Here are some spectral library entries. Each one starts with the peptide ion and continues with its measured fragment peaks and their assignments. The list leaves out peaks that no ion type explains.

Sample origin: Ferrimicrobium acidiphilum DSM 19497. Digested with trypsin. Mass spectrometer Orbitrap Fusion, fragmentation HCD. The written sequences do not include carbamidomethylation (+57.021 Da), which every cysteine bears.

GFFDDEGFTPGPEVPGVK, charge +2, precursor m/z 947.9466
> 205.097  34 (b2)
> 378.129  78 (int. FDD)
> 400.256  559 (y4)
> 480.249  55 (int. PGPEV)
> 725.416  61 (y7)
> 750.279  55 (b7-18)
> 768.278  42 (b7)
> 782.436  65 (y8)
> 879.497  999 (y9)
> 897.353  52 (b8-18)
> 915.359  80 (b8)
> 939.438  65 (prec-17(2+))
> 980.545  400 (y10)
> 998.397  122 (b9-18)
> 1016.406  139 (b9)
> 1127.615  124 (y11)
> 1184.631  239 (y12)
> 1313.668  105 (y13)
> 1428.697  59 (y14)
> 1495.634  67 (b14)
Assignment confidence: 99%